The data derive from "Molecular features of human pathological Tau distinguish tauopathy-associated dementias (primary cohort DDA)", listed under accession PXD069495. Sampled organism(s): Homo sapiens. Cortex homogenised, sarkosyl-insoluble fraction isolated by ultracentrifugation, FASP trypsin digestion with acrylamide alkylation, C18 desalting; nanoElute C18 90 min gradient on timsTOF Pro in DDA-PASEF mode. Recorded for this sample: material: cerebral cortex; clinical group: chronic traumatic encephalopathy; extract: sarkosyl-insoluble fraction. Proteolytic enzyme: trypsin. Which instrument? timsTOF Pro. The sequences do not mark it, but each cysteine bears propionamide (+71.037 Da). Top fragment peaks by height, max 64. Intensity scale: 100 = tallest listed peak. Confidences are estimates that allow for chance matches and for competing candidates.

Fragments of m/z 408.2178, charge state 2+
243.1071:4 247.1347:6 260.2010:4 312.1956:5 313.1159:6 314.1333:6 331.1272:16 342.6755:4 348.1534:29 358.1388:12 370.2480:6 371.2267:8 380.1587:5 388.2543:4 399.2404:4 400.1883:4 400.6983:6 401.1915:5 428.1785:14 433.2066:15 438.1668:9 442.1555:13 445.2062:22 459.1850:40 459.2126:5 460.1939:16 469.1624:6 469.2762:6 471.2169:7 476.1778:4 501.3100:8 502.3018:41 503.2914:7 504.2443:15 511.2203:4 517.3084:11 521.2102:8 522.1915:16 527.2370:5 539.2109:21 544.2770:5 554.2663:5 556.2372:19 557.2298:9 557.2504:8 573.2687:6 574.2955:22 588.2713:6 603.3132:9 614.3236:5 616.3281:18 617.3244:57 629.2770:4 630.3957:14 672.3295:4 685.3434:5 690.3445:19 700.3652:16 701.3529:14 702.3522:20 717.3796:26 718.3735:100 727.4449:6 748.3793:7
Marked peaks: 260.2010 -> y2+ +IK; 388.2543 -> y3+ +Q; 502.3018 -> y4+ +N; 617.3244 -> y5+ +D; 718.3735 -> y6+ +T; 314.1333 -> b3+ +PTD; 428.1785 -> b4+ +N; 556.2372 -> b5+ +Q; 370.2480 -> y3-H2O+; 371.2267 -> y3-NH3+; 700.3652 -> y6-H2O+; 701.3529 -> y6-NH3+; 539.2109 -> b5-NH3+; 313.1159 -> internal-TDN-H2O; 331.1272 -> internal-TDN; 358.1388 -> internal-DNQ; 459.1850 -> internal-TDNQ; 471.2169 -> internal-DNQI
Interpretation: PTDNQIK [good, 95%]
Modified residues: none
Elemental formula: C34H58N10O13
Monoisotopic mass: 814.4185 Da
Precursor error: +3.1 ppm
Bonds covered: 5 of 6
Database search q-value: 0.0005
Source protein: NAD(P)H dehydrogenase [quinone] 1 (NQO1, P15559)
Neutral mass: 814.421 Da
Residues whose order the peaks leave open: I6-K7